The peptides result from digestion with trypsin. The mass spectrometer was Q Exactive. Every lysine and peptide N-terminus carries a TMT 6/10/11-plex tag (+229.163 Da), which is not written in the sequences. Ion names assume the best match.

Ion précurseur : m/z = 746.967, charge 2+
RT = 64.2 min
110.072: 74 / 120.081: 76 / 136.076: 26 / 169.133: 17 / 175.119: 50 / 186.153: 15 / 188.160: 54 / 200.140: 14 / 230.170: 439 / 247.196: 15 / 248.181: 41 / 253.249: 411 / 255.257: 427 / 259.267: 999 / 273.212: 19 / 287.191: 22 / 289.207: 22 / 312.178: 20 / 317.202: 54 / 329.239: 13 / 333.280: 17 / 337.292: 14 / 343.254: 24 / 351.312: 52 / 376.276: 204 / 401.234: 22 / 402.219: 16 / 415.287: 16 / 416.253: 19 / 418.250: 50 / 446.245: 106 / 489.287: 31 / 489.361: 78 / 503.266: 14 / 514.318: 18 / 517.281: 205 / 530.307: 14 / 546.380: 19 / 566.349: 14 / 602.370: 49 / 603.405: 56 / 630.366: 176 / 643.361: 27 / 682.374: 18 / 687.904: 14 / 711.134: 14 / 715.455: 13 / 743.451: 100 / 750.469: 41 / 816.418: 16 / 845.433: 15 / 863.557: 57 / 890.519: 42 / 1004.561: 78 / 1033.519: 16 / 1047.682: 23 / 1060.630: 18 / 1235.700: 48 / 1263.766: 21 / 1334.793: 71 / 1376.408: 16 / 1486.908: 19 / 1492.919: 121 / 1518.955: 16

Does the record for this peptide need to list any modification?
Nope.

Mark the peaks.
376.276 is y1 | 489.361 is y2 | 603.405 is y3 | 750.469 is y4 | 863.557 is y5 | 1047.682 is y7 | 317.202 is b1 | 446.245 is b2 | 517.281 is b3 | 630.366 is b4 | 743.451 is b5 | 890.519 is b6 | 1004.561 is b7 | 289.207 is a1 | 418.250 is a2 | 489.287 is a3 | 602.370 is a4 | 715.455 is a5 | 1492.919 is prec | 120.081 is F immonium | 230.170 is cleaved tag

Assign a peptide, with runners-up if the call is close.
SEAILFNIK, 90%

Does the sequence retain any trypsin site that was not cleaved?
No.

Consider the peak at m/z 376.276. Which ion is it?
The signal at m/z 376.276 corresponds to y1, namely the last residue (K), charge 1+.